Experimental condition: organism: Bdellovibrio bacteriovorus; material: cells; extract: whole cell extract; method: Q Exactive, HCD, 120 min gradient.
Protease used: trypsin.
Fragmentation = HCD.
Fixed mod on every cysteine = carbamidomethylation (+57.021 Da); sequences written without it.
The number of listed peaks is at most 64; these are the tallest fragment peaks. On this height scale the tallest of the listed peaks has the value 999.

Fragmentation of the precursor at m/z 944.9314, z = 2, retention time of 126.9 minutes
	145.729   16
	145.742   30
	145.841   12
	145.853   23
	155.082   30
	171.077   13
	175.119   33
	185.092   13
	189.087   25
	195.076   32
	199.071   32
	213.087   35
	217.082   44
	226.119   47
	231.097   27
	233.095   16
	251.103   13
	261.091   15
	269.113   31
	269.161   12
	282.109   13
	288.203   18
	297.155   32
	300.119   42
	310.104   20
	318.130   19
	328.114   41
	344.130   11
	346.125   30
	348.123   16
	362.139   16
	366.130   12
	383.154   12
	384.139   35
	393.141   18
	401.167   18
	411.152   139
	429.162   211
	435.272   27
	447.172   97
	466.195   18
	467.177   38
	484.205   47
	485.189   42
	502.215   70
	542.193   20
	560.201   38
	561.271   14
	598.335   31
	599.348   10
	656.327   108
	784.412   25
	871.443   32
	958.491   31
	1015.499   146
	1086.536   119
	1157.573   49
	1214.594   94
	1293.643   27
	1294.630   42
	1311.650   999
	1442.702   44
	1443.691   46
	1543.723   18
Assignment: ETDTMPGAAGSSWYFLR
Est. probability: 0.99
Competing matches: n/a
PTMs: none
Chemical formula: C84H121N21O27S
Explained intensity: 74%
Cleavages seen: 14 of 16
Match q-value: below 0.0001
Source protein: Leucine--tRNA ligase (leuS, Q6MQU3)
Species: Bdellovibrio bacteriovorus
Observed mass: 1887.848 Da
Assignments:
- 155.082: PG internal
- 175.119: y1
- 189.087: TD-CO internal
- 199.071: TD-H2O internal
- 213.087: b2-H2O
- 217.082: TD internal
- 226.119: PGA internal
- 231.097: b2
- 233.095: TM internal
- 288.203: y2
- 297.155: PGAA internal
- 318.130: a3
- 328.114: b3-H2O
- 346.125: b3
- 348.123: DTM internal
- 429.162: b4-H2O
- 435.272: y3
- 447.172: b4
- 560.201: b5-H2O
- 598.335: y4
- 656.327: y12²⁺
- 784.412: y5
- 871.443: y6
- 1015.499: y8
- 1086.536: y9
- 1157.573: y10
- 1214.594: y11
- 1293.643: y12-H2O
- 1294.630: y12-NH3
- 1311.650: y12
- 1442.702: y13
- 1543.723: y14